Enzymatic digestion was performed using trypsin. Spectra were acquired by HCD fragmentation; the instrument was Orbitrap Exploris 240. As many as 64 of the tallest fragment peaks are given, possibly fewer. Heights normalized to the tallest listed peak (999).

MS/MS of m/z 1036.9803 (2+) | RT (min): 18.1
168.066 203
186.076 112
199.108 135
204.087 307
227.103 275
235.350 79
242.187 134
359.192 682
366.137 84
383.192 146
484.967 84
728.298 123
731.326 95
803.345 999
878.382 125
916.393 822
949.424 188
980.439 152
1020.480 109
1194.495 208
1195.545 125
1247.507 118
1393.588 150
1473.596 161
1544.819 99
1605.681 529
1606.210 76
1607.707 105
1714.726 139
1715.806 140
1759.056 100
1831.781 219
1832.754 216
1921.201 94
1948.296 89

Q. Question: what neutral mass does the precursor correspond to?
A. 2071.946 Da, the result of (m/z minus 1.00728) times 2.

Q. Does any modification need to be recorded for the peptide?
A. Yes, the following: propionamide on C9.

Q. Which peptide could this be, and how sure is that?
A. LKPEPDAQC(pam)AAFQEDPDK
Match probability: 99%

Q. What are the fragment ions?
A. {"199.108": "int PE-CO", "227.103": "int PE", "242.187": "b2+", "359.192": "y3+", "731.326": "y6+", "803.345": "y14++", "878.382": "y7+", "916.393": "y16++", "949.424": "y8+", "980.439": "y17++", "1194.495": "y10+", "1393.588": "y12+", "1605.681": "y14+", "1831.781": "y16+"}

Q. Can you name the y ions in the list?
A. y3, y6, y7, y8, y10, y12, y14, y16 and y17.

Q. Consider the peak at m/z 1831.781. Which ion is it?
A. The ion at m/z 1831.781 is y16+, corresponding to the last 16 residues (PEPDAQCAAFQEDPDK), charge 1+.

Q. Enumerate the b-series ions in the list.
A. b2.

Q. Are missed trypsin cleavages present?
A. None present.